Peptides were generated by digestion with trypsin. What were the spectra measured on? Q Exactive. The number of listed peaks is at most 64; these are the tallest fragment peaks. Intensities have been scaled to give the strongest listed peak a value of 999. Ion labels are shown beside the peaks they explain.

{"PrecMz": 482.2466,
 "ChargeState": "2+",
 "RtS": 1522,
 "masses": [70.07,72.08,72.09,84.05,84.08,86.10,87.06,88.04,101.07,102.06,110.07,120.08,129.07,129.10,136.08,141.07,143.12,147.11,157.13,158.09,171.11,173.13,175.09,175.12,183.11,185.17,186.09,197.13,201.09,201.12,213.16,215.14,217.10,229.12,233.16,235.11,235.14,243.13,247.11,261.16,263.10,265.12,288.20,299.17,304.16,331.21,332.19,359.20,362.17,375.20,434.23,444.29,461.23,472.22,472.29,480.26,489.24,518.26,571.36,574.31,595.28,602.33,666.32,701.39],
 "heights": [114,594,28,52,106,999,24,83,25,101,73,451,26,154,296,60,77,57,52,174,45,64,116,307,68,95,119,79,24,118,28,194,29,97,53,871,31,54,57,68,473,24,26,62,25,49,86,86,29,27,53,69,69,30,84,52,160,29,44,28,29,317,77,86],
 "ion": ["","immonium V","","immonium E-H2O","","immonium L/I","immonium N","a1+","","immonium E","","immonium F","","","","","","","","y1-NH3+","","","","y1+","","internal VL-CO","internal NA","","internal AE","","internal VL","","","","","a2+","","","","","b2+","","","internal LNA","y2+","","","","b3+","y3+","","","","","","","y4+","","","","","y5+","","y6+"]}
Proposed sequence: DFVLNAER
Probability correct: 99%
Modifications: none
Precursor mass error: -3.6 ppm
Explained intensity: 63%
Backbone bonds with an ion: 6 of 7
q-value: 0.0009
Order not fixed by the main ion series: D1-F2